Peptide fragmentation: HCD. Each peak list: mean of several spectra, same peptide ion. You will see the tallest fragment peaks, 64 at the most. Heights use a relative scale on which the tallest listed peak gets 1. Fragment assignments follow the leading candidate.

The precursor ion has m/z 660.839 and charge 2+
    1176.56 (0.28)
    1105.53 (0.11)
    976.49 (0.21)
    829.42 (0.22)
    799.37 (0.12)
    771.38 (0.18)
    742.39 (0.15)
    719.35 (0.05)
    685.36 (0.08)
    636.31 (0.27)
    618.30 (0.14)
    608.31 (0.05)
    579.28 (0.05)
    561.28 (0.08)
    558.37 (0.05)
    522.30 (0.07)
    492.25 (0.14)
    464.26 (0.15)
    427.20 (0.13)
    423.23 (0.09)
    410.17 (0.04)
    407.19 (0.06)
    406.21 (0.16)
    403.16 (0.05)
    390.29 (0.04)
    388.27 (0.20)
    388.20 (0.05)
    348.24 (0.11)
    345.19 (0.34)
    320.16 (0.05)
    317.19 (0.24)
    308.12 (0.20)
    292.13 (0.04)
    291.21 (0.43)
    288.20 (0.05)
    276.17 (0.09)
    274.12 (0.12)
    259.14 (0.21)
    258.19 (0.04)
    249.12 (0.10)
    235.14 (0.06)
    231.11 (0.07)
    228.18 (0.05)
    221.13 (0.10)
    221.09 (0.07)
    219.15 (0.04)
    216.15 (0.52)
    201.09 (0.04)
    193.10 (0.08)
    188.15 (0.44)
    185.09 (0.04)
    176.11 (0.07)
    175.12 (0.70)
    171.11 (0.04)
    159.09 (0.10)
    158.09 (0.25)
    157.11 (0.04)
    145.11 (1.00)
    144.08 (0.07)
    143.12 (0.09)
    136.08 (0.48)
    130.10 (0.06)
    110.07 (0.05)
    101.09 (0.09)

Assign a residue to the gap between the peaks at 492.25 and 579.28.
Taking the difference yields 87.03, in agreement with serine (S), residue mass 87.03.

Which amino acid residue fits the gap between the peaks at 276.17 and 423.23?
The two peaks differ by 147.06; this matches phenylalanine (F), residue mass 147.07.

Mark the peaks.
y1 at 175.12 | y2 at 276.17 | y3 at 423.23 | y4 at 522.30 | y5 at 685.36 | y6 at 742.39 | y7 at 829.42 | y8 at 976.49 | y9 at 1105.53 | b1 at 216.15 | b2 at 345.19 | b3 at 492.25 | b4 at 579.28 | b5 at 636.31 | b6 at 799.37 | y1-H2O at 157.11 | y1-NH3 at 158.09 | y2-NH3 at 259.14 | y3-NH3 at 406.21 | b4-H2O at 561.28 | b5-H2O at 618.30 | a1 at 188.15 | a2 at 317.19 | a3 at 464.26 | a5 at 608.31 | a6 at 771.38 | int. GY-CO at 193.10 | int. GY at 221.09 | int. FT-CO at 221.13 | int. FT-H2O at 231.11 | int. FT at 249.12 | int. FSG-H2O at 274.12 | int. FSG at 292.13 | int. SGY at 308.12 | int. GYV at 320.16 | int. SGYV at 407.19 | imm(Y) at 136.08 | cleaved tag at 145.11

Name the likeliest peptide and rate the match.
(+144.10)-AEFSGYVFTR, 99%

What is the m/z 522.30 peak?
The ion at m/z 522.30 is y4, corresponding to the last 4 residues (VFTR), charge 1+.

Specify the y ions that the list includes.
y1, y2, y3, y4, y5, y6, y7, y8 and y9.

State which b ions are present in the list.
b1, b2, b3, b4, b5 and b6.

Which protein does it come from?
Protein HIGH CHLOROPHYLL FLUORESCENCE PHENOTYPE 173, chloroplastic (HCF173, Q8W4D6), residues 326 to 335.